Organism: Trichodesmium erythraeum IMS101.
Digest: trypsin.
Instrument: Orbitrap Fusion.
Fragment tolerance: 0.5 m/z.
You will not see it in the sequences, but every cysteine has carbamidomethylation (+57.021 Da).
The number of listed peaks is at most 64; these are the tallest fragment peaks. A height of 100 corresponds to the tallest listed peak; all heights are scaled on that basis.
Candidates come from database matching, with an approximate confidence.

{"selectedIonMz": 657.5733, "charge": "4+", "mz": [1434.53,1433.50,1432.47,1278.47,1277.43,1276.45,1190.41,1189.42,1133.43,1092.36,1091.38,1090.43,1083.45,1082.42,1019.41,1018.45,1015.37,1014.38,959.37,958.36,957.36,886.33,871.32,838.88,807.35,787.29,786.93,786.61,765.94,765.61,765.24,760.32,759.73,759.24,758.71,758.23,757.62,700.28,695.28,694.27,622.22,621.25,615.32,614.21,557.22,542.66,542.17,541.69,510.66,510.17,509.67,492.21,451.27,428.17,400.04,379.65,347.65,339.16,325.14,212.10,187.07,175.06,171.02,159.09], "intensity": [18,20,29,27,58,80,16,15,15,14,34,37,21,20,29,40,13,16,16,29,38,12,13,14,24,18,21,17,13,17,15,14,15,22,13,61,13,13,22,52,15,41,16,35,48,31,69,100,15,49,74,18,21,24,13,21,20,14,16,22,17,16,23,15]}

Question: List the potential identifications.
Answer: LGVSVMRPEGQEFDPNLHEAVM(ox)R - very high, 99%

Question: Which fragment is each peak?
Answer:
ion	m/z
b2	171.02
y1	175.06
b4-18	339.16
y6(2+)	379.65
a5	428.17
y4	492.21
y9(2+)	541.69
y5	621.25
y5 isotope	622.22
y6	758.23
y20(3+)	786.93
y22(3+)	838.88
y7	871.32
y9	1082.42

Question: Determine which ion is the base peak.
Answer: The signal at m/z 541.69 corresponds to y9(2+), namely the last 9 residues (PNLHEAVMR), charge 2+.

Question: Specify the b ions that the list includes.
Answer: b2.